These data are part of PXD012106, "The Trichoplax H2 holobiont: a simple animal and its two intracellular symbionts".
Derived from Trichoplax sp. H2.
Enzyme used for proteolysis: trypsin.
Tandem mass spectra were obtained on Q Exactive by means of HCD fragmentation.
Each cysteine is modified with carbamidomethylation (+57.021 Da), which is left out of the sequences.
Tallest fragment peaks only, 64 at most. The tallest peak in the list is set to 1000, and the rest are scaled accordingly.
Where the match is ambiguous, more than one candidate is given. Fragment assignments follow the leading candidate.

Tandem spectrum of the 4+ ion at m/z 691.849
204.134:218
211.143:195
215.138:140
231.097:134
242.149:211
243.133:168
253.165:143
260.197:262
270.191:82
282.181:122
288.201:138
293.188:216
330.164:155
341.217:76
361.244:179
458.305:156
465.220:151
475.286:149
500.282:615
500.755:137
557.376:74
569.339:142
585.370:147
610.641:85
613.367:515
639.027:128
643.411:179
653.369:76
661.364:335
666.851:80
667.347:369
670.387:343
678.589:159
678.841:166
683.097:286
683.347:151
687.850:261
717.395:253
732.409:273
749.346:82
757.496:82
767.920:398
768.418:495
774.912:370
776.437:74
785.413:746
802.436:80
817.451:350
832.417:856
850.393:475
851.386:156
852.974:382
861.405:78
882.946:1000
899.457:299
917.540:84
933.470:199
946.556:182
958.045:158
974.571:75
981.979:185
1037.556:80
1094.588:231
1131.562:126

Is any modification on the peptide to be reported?
No reportable modification.

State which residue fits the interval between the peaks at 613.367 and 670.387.
The spacing of 57.020 matches glycine (G), whose residue mass is 57.021.

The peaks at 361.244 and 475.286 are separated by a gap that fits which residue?
The gap amounts to 114.042; the matching residue is asparagine (N) at residue mass 114.043.

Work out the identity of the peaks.
260.197,y2+
361.244,y3+
475.286,y4+
661.364,y5+
653.369,y10++
717.395,y11++
774.912,y12++
832.417,y13++
882.946,y14++
933.470,y15++
270.191,b2+
500.282,b4+
613.367,b5+
670.387,b6+
785.413,b7+
899.457,b8+
500.755,b9++
981.979,y16-NH3++
253.165,b2-NH3+
585.370,a5+
215.138,int(TL)
231.097,int(ET)
242.149,int(QL)

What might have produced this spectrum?
  LRETLGDNTTDDQLRDFIWNTLK, probability 0.90

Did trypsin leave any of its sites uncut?
2 (after R2 and R15).